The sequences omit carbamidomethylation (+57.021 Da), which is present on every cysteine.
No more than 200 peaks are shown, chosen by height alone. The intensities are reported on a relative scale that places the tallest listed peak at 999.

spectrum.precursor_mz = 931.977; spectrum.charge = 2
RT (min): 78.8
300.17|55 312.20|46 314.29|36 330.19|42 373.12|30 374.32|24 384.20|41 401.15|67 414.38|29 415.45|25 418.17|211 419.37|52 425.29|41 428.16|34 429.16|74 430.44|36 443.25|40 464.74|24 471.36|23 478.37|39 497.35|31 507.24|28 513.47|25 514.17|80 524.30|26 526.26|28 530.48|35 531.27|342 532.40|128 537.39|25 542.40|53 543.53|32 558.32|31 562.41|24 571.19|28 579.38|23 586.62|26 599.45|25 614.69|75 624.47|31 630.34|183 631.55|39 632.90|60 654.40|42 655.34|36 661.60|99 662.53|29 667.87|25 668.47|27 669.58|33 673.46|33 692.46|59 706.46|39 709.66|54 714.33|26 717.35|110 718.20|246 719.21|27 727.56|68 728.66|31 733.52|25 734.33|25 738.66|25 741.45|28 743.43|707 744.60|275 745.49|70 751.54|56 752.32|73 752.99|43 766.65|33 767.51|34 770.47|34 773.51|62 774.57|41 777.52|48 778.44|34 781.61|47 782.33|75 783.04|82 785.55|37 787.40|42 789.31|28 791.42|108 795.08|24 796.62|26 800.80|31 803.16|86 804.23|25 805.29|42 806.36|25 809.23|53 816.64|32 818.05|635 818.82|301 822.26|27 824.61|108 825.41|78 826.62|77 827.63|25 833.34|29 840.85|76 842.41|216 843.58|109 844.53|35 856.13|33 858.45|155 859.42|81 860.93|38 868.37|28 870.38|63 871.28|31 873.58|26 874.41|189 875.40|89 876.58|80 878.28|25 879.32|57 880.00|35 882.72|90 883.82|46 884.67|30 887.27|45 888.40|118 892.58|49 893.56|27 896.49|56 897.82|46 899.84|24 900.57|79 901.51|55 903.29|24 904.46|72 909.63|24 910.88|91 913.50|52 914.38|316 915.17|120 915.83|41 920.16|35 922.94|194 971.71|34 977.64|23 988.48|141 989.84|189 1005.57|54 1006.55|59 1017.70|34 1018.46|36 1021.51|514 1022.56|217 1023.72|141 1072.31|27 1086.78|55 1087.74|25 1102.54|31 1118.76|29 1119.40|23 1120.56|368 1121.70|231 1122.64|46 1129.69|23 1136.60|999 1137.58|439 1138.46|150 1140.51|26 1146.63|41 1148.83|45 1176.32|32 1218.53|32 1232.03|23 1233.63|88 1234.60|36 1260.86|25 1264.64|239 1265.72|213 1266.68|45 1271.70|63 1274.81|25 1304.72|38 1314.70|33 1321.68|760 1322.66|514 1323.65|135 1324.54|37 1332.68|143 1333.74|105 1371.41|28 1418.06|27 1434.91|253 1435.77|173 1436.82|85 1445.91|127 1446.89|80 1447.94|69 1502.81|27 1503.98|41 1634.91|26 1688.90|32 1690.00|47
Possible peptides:
* VEAELGKDYDLVIGGER: 0.99
Mods: none
Theoretical neutral mass: 1861.9422 Da
Intensity explained: 54%
Bonds covered: 15 of 16
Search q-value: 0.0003
Protein: 1-pyrroline-5-carboxylate dehydrogenase (rocA, A0A7V9ZA40)
Position in protein: 29-45
Protein's organism: Thermaerobacillus caldiproteolyticus
Residues the ladder does not order: G15-E16
Peak labels: 1136.60 -> y10; 1321.68 -> y12; 743.43 -> y7; 818.05 -> y15(2+); 1322.66 -> y12+i; 1021.51 -> y9; 1137.58 -> y10+i; 1120.56 -> b10; 531.27 -> y5; 744.60 -> y7+i; 1434.91 -> y13; 718.20 -> y13(2+); 1264.64 -> y11; 1121.70 -> b10+i; 1022.56 -> y9+i; 842.41 -> b8; 1265.72 -> y11+i; 418.17 -> y4; 922.94 -> prec-18(2+); 630.34 -> y6; 1435.77 -> y13+i; 858.45 -> y8; 1332.68 -> b12; 988.48 -> b9-17; 532.40 -> y5+i; 843.58 -> b8+i; 1333.74 -> b12+i; 661.60 -> y12(2+); 882.72 -> y16(2+); 1233.63 -> b11; 859.42 -> y8+i; 429.16 -> b4; 300.17 -> b3; 1005.57 -> b9; 1234.60 -> b11+i; 1314.70 -> b12-18; 1688.90 -> b16; 1102.54 -> b10-18; 1502.81 -> b14; 1634.91 -> y15; 524.30 -> b5-18

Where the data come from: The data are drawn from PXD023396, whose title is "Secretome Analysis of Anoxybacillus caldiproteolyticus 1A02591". Taxon: Thermaerobacillus caldiproteolyticus. Recorded for this sample: strain: 1A02591; material: culture supernatant (secretome); medium: casein medium (0.3% casein, 0.2% yeast extract, artificial seawater, pH 7.5); time: 12 h growth at 55°C; extract: TCA/acetone precipitated proteins, trypsin digest; genome: JAEILW000000000. Digested with trypsin. Acquired on LTQ Orbitrap Elite with CID. Fragments were measured at unit resolution, so match them within 0.5 m/z.